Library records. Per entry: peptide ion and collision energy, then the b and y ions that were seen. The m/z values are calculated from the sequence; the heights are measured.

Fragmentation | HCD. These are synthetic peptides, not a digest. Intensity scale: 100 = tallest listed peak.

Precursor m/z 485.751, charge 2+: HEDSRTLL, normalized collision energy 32
132.102 = 6 "y1"
245.186 = 2 "y2"
267.109 = 30 "b2"
313.138 = 6 "b5^2"
363.662 = 8 "b6^2"
382.136 = 8 "b3"
420.204 = 10 "b7^2"
589.367 = 54 "y5"
704.394 = 64 "y6"
833.436 = 100 "y7"
839.401 = 1 "b7"

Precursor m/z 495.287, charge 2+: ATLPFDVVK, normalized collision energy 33
147.113 = 9 "y1"
173.092 = 16 "b2"
246.181 = 6 "y2"
345.250 = 7 "y3"
352.703 = 45 "y6^2"
409.245 = 4 "y7^2"
460.277 = 8 "y4"
530.297 = 6 "b5"
607.345 = 14 "y5"
704.398 = 100 "y6"
817.482 = 16 "y7"
918.529 = 1 "y8"

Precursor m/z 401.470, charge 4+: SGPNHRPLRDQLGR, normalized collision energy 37
145.061 = 25 "b2"
175.119 = 30 "y1"
232.140 = 24 "y2"
318.854 = 2 "y8^3"
345.224 = 15 "y3"
370.888 = 7 "y9^3"
372.709 = 5 "y6^2"
416.574 = 48 "y10^3"
429.251 = 8 "y7^2"
454.588 = 87 "y11^3"
457.913 = 3 "b12^3"
473.283 = 40 "y4"
477.778 = 100 "y8^2"
486.939 = 75 "y12^3"
505.947 = 67 "y13^3"
555.828 = 2 "y9^2"
565.794 = 1 "b10^2"
588.310 = 22 "y5"
624.358 = 3 "y10^2"
681.379 = 4 "y11^2"
758.416 = 4 "y13^2"
954.548 = 1 "y8"

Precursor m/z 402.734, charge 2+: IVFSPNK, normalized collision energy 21
213.160 = 35 "b2"
296.658 = 1 "y5^2"
346.192 = 1 "y6^2"
358.208 = 12 "y3"
445.241 = 7 "y4"
592.309 = 100 "y5"
691.377 = 15 "y6"

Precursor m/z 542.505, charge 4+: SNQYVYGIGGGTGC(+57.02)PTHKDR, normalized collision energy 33
175.119 = 13 "y1"
202.082 = 5 "b2"
278.154 = 2 "y4^2"
290.146 = 6 "y2"
330.141 = 10 "b3"
357.838 = 2 "y9^3"
377.204 = 9 "y6^2"
418.241 = 8 "y3"
457.219 = 8 "y7^2"
485.730 = 20 "y8^2"
493.204 = 9 "b4"
536.254 = 11 "y9^2"
555.300 = 8 "y4"
564.764 = 17 "y10^2"
592.273 = 12 "b5"
593.275 = 29 "y11^2"
621.786 = 100 "y12^2"
656.347 = 4 "y5"
678.328 = 5 "y13^2"
706.839 = 10 "y14^2"
753.400 = 49 "y6"
788.370 = 4 "y15^2"
812.357 = 13 "b7"
913.431 = 4 "y7"
970.452 = 8 "y8"

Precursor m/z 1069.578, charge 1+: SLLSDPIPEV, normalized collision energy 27
201.123 = 4 "b2"
314.207 = 8 "b3"
344.182 = 71 "y3"
401.239 = 4 "b4"
457.266 = 2 "y4"
516.266 = 30 "b5"
554.318 = 34 "y5"
613.319 = 22 "b6"
669.345 = 5 "y6"
726.403 = 100 "b7"
756.377 = 2 "y7"
823.456 = 2 "b8"
869.461 = 2 "y8"
952.499 = 7 "b9"

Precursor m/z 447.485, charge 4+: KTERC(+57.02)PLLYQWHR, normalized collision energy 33
156.593 = 8 "y2^2"
175.119 = 91 "y1"
249.632 = 10 "y3^2"
258.150 = 1 "b4^2"
312.178 = 72 "y2"
313.662 = 1 "y4^2"
338.166 = 11 "b5^2"
386.692 = 11 "b6^2"
395.193 = 15 "y5^2"
443.234 = 67 "b7^2"
451.735 = 8 "y6^2"
498.257 = 100 "y3"
499.776 = 39 "b8^2"
515.294 = 5 "b4"
519.930 = 2 "y11^3"
553.612 = 9 "y12^3"
556.804 = 3 "y8^2"
581.308 = 9 "b9^2"
626.316 = 49 "y4"
636.819 = 3 "y9^2"
645.337 = 2 "b10^2"
675.324 = 10 "b5"
789.379 = 33 "y5"
885.461 = 9 "b7"
902.463 = 12 "y6"
998.545 = 4 "b8"

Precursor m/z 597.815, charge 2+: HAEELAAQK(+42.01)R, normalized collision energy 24
175.119 = 7 "y1"
209.103 = 82 "b2"
338.146 = 5 "b3"
467.188 = 19 "b4"
473.283 = 5 "y3"
544.320 = 23 "y4"
580.273 = 43 "b5"
615.357 = 25 "y5"
651.310 = 8 "b6"
728.441 = 17 "y6"
857.484 = 29 "y7"
986.527 = 100 "y8"
1057.564 = 48 "y9"

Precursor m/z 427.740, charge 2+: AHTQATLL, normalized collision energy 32
132.102 = 100 "y1"
209.103 = 61 "b2"
245.186 = 30 "y2"
305.651 = 7 "b6^2"
310.151 = 30 "b3"
438.210 = 43 "b4"
509.247 = 50 "b5"
610.294 = 38 "b6"
723.378 = 9 "b7"

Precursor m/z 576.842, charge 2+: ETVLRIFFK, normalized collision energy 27
147.113 = 68 "y1"
231.098 = 22 "b2"
294.181 = 73 "y2"
330.166 = 9 "b3"
356.721 = 5 "b6^2"
412.263 = 4 "y6^2"
430.255 = 5 "b7^2"
441.250 = 22 "y3"
461.797 = 31 "y7^2"
503.790 = 5 "b8^2"
512.321 = 53 "y8^2"
554.334 = 17 "y4"
599.351 = 13 "b5"
710.435 = 24 "y5"
712.435 = 27 "b6"
823.519 = 42 "y6"
859.504 = 85 "b7"
922.587 = 43 "y7"
1006.572 = 100 "b8"
1023.635 = 7 "y8"

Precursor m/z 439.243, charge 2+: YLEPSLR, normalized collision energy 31
175.119 = 10 "y1"
236.648 = 4 "y4^2"
277.155 = 21 "b2"
288.203 = 3 "y2"
375.235 = 6 "y3"
406.197 = 1 "b3"
472.288 = 100 "y4"
601.330 = 61 "y5"
714.414 = 25 "y6"

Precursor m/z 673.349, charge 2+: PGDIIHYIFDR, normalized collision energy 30
155.081 = 4 "b2"
175.119 = 33 "y1"
270.108 = 69 "b3"
290.146 = 2 "y2"
383.193 = 65 "b4"
425.714 = 15 "y6^2"
437.214 = 14 "y3"
482.256 = 6 "y7^2"
496.277 = 19 "b5"
538.798 = 9 "y8^2"
550.298 = 20 "y4"
596.311 = 9 "y9^2"
624.822 = 18 "y10^2"
633.336 = 19 "b6"
713.362 = 54 "y5"
796.399 = 12 "b7"
850.421 = 100 "y6"
909.483 = 4 "b8"
963.505 = 44 "y7"
1076.589 = 8 "y8"
1171.578 = 5 "b10"
1191.616 = 2 "y9"
1248.637 = 8 "y10"

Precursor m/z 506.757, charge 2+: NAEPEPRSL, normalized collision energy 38
186.087 = 30 "b2"
315.130 = 19 "b3"
349.695 = 7 "y6^2"
375.235 = 2 "y3"
472.288 = 94 "y4"
601.330 = 7 "y5"
698.383 = 100 "y6"
827.426 = 11 "y7"
898.463 = 2 "y8"